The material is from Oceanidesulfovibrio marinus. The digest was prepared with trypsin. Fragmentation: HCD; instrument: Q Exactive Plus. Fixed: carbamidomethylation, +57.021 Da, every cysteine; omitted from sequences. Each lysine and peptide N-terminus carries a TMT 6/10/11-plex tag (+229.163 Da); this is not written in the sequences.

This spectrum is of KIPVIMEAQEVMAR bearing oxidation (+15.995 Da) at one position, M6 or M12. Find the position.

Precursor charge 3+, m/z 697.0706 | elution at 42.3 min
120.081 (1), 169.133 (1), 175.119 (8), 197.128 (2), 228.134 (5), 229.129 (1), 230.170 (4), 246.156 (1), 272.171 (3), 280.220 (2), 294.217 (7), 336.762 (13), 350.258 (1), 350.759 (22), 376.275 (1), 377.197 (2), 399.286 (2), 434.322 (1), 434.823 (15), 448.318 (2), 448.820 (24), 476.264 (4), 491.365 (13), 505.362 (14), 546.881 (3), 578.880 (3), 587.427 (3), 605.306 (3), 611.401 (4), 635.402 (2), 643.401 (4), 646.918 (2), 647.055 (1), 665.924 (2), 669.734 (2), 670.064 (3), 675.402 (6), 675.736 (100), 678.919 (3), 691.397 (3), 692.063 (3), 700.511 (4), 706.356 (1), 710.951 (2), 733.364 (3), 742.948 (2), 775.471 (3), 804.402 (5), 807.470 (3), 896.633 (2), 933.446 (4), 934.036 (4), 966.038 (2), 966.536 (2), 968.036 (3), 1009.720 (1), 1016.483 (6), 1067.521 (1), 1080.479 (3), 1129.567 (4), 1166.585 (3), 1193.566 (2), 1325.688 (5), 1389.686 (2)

M6, not M12, is consistent with y4 at 476.264, y7 at 804.402 and y8 at 933.446. The location is M6: KIPVIM(ox)EAQEVMAR.

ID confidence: 99%
Assignments: y1 175.119, y2-NH3 229.129, tag ion 230.170, y2 246.156, b1^2+ 294.217, b2^2+ 350.759, y3 377.197, b3^2+ 399.286, b4^2+ 448.820, y4 476.264, b5^2+ 505.362, b6^2+ 578.880, b1 587.427, y5 605.306, b7^2+ 643.401, prec-CH4SO^3+ 675.736, b8^2+ 678.919, prec-NH3^3+ 691.397, b2 700.511, y6 733.364, b9^2+ 742.948, y7 804.402, b10^2+ 807.470, b4 896.633, y8 933.446, b5 1009.720, y9-CH4SO 1016.483, y9 1080.479, y10-CH4SO 1129.567, y10 1193.566, y12-CH4SO 1325.688, y12 1389.686